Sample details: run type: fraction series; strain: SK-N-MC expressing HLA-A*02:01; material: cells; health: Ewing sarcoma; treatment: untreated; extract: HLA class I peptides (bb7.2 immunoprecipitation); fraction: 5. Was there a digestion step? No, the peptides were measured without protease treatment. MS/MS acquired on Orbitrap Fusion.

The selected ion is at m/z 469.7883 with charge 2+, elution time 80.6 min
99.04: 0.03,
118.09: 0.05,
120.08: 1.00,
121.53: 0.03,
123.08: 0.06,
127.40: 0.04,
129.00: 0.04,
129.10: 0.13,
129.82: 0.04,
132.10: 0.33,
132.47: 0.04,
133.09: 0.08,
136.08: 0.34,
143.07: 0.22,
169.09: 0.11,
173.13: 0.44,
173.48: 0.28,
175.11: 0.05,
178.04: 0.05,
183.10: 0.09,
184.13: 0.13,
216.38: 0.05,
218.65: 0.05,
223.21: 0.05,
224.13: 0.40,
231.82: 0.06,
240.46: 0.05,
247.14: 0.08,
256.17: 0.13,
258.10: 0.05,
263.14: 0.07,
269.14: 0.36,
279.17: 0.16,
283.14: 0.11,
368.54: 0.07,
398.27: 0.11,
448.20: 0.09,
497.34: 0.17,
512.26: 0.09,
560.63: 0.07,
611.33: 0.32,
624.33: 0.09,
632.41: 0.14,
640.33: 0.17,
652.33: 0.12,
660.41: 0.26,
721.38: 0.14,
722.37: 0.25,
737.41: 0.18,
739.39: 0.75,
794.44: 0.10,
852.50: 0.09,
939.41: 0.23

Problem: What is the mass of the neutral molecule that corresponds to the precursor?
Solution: The value is 937.562 Da, the product of (m/z − 1.00728) and 2.

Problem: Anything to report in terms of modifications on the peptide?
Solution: No, there is none to report.

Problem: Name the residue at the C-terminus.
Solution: Leucine or isoleucine, i.e. L/I.

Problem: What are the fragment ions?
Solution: 132.10 is y1, 279.17 is y2, 398.27 is b4, 497.34 is b5, 660.41 is b6, 632.41 is a6, 256.17 is internal GVV, 120.08 is Imm-F, 136.08 is Imm-Y

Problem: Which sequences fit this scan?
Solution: KLGVVYFL
Posterior probability: 99%